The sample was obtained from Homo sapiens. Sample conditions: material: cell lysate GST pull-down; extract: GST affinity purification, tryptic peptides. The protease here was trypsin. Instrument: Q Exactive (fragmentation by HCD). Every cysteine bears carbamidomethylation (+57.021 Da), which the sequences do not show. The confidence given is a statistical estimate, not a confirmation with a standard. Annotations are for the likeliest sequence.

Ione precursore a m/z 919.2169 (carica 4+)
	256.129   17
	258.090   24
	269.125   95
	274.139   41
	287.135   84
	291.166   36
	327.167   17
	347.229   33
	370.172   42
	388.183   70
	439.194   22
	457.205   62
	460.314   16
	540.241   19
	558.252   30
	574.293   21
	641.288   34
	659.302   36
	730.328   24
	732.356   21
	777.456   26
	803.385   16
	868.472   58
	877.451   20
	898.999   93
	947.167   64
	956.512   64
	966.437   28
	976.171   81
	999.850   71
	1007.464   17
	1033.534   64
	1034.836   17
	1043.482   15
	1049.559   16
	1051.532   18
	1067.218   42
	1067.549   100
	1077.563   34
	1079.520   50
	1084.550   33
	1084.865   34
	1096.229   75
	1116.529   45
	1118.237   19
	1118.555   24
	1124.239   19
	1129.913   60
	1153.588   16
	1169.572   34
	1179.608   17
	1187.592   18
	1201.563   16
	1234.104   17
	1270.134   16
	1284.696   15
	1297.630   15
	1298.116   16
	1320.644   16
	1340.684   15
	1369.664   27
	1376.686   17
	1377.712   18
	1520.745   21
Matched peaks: int ASP (256.129), b3-H2O+ (269.125), int TAT (274.139), b3+ (287.135), y3+ (347.229), b4-H2O+ (370.172), b4+ (388.183), b5-H2O+ (457.205), y4+ (460.314), b6-H2O+ (558.252), b7-H2O+ (659.302), y15++ (777.456), y18++ (898.999), y28+++ (947.167), y19++ (956.512), y29+++ (976.171), y30+++ (999.850), y31+++ (1033.534), y32+++ (1067.218), y32+++ isotope (1067.549), y22++ (1077.563), y33+++ (1096.229), y34+++ (1129.913), y35+++ (1153.588), y24++ (1179.608), b15+ (1520.745)
Suggested sequence: (+43.01)-ATATSTTASPLRDGFGGQDGGELRPLQSEGAAALVTK
ID confidence: uncertain
Could also be: none
Neutral mass: 3672.838 Da